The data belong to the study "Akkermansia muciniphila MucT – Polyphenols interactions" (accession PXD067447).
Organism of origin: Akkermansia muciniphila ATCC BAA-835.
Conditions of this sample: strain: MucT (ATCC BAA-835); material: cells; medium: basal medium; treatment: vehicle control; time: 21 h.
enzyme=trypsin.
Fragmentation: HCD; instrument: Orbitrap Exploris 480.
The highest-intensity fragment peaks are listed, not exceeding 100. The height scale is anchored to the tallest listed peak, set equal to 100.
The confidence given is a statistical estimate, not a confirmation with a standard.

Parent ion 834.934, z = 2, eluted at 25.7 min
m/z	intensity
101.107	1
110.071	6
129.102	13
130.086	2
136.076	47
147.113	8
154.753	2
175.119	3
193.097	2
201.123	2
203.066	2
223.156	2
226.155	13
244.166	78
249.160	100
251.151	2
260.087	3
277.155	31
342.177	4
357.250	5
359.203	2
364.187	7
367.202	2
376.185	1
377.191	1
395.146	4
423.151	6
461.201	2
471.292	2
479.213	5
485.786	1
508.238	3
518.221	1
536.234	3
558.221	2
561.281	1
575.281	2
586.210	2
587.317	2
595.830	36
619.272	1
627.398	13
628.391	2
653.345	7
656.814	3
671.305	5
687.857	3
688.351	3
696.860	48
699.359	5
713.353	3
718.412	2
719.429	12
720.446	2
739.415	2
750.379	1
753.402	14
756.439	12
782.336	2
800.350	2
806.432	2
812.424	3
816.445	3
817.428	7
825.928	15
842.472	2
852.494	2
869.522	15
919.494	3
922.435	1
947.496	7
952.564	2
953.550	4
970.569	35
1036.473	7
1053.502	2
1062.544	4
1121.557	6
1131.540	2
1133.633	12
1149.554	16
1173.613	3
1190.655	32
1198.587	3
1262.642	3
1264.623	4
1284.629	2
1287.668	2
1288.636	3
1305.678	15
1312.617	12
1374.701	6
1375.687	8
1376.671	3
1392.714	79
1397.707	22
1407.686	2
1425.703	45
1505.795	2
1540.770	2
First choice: YISDGYTLERNLPK
Match probability: 99%
Also possible: none found
PTMs: none; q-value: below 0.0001; Protein match: Thioredoxin domain (Amuc_1841, B2UN47); Position in protein: 265-278; Species: Akkermansia muciniphila; Measured neutral mass: 1667.853 Da
Assignments: {"101.107": "imm(K)", "129.102": "y1-H2O", "130.086": "y1-NH3", "136.076": "imm(Y)", "147.113": "y1", "201.123": "internal IS", "203.066": "internal SD", "226.155": "y2-H2O", "244.166": "y2", "249.160": "a2", "260.087": "internal SDG", "277.155": "b2", "357.250": "y3", "364.187": "b3", "423.151": "internal SDGY", "461.201": "b4-H2O", "471.292": "y4", "479.213": "b4", "485.786": "y8++", "508.238": "a5", "518.221": "b5-H2O", "536.234": "b5", "587.317": "y10-NH3++", "595.830": "y10++", "627.398": "y5", "653.345": "y11++", "656.814": "b11++", "687.857": "y12-H2O++", "688.351": "y12-NH3++", "696.860": "y12++", "713.353": "b12++", "739.415": "y6-NH3", "753.402": "y13++", "756.439": "y6", "782.336": "b7-H2O", "800.350": "b7", "825.928": "precursor-H2O++", "852.494": "y7-NH3", "869.522": "y7", "952.564": "y8-H2O", "953.550": "y8-NH3", "970.569": "y8", "1133.633": "y9", "1190.655": "y10", "1284.629": "a11", "1287.668": "y11-H2O", "1305.678": "y11", "1312.617": "b11", "1374.701": "y12-H2O", "1375.687": "y12-NH3", "1392.714": "y12", "1397.707": "a12", "1407.686": "b12-H2O", "1425.703": "b12", "1505.795": "y13"}